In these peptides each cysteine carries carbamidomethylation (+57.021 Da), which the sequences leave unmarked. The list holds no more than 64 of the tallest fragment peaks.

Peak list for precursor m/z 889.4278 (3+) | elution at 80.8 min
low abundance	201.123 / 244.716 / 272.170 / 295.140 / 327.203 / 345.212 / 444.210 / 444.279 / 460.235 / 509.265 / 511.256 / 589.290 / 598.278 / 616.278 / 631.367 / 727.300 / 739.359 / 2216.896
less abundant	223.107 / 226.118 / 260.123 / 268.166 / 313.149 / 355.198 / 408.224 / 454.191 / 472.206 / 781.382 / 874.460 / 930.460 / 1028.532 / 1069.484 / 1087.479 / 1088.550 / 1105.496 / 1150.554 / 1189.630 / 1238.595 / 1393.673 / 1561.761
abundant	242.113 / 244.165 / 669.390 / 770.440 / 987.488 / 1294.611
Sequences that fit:
#1 TASISSSPSEGTPAVGSYGCTPQSLPK	0.90
Modifications: only the fixed ones; Elemental formula: C112H180N30O43S; Monoisotopic mass: 2665.2541 Da; Precursor error: +2.8 ppm; Explained intensity: 74%; Cleavages seen: 12 of 26; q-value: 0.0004; Source protein: La-related protein 1 (Larp1, Q6ZQ58); Position in protein: 822-848; Species: Mus musculus; Order taken from the database: T1-S3, I4-S5, S6-T12, P13-A14, G16-S17, P22-Q23, S24-L25, P26-K27
What each peak is: 201.123: internal SI, 226.118: internal PQ, 242.113: b3-H2O, 244.165: y2, 260.123: b3, 268.166: internal PAV, 295.140: internal PQS-H2O, 313.149: internal PQS, 355.198: b4-H2O, 444.279: y4, 460.235: b5, 669.390: y6, 770.440: y7, 781.382: y15²⁺, 930.460: y8, 987.488: y9, 1087.479: b12-H2O, 1105.496: b12, 1150.554: y10, 1238.595: y25-H2O²⁺, 1294.611: y12, 1393.673: y13, 1561.761: y15

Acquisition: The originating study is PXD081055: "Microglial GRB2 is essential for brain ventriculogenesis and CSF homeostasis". The biological source of the sample is Mus musculus. Experimental condition: material: whole brain; genotype: microglia-specific Grb2 knockout (Cx3cr1-Cre Grb2 fl/fl); health: hydrocephalus. enzyme=trypsin. Precursors were fragmented using HCD; instrument: Q Exactive Plus.